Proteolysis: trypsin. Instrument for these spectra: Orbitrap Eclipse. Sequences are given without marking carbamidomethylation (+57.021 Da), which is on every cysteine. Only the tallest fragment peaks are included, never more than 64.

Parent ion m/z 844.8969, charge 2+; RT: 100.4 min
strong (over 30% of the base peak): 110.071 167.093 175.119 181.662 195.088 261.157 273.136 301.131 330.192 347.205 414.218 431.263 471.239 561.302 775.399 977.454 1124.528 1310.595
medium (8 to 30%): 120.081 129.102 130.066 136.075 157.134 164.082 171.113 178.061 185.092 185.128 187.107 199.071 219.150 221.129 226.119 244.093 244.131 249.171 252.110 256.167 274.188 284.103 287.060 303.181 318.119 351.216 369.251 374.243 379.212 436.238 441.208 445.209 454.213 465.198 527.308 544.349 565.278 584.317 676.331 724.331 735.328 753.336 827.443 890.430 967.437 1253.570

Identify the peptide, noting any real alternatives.
ALGHGEFSDVDVDTAR (confident)

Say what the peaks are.
imm. H (110.071), imm. F (120.081), a2 (157.134), internal GH-CO (167.093), internal LG (171.113), y1 (175.119), b2 (185.128), internal GH (195.088), internal GHG (252.110), y3 (347.205), a4 (351.216), b4 (379.212), y4-NH3 (445.209), y5 (561.302), b6 (565.278), y6 (676.331), y13^2 (724.331), y7 (775.399), y8 (890.430), y9 (977.454), y10 (1124.528), y11 (1253.570), y12 (1310.595)

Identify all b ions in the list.
b2, b4 and b6.